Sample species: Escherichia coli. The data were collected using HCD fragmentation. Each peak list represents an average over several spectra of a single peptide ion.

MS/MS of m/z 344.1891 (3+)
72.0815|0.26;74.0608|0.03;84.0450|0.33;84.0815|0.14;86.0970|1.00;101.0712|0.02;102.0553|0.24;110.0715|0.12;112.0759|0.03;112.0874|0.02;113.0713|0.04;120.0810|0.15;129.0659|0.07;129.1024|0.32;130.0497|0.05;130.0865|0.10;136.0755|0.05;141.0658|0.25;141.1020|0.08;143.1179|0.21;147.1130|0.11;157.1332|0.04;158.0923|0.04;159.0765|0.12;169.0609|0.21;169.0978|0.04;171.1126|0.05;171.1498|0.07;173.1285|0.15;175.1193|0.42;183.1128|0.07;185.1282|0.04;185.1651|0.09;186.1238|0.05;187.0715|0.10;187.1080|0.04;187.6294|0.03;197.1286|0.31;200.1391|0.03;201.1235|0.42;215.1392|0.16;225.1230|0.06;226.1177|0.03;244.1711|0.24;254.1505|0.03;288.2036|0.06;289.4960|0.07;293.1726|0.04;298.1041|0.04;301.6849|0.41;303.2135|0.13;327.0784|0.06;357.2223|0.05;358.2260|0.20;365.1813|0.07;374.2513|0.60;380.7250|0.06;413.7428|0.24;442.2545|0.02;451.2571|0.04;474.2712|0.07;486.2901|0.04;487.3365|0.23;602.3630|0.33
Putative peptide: EGEIDIAKR [0.99]
Formula: C43H75N13O16 | Bond coverage: 8 of 8 | Protein: RNA polymerase sigma factor RpoD (rpoD, P00579) | Position in protein: 114-122 | Taxon: Escherichia coli | Residues whose order the peaks leave open: none
Fragment annotation: 86.0970 imm(L/I), 374.2513 y3, 175.1193 y1, 301.6849 y5 2+, 602.3630 y5, 84.0450 imm(E-H2O), 244.1711 y4 2+, 413.7428 y7-H2O 2+, 102.0553 a1, 487.3365 y4, 169.0609 b2-H2O, 358.2260 y6 2+, 84.0815 imm(K-NH3), 303.2135 y2, 159.0765 a2, 187.0715 b2, 357.2223 y3-NH3, 158.0923 y1-NH3, 451.2571 y8 2+, 293.1726 y5-NH3 2+, 157.1332 int(IA-CO), 298.1041 b3-H2O, 185.1282 int(IA), 187.6294 y3 2+, 200.1391 int(AK), 112.0874 imm(R-NH3), 442.2545 y8-H2O 2+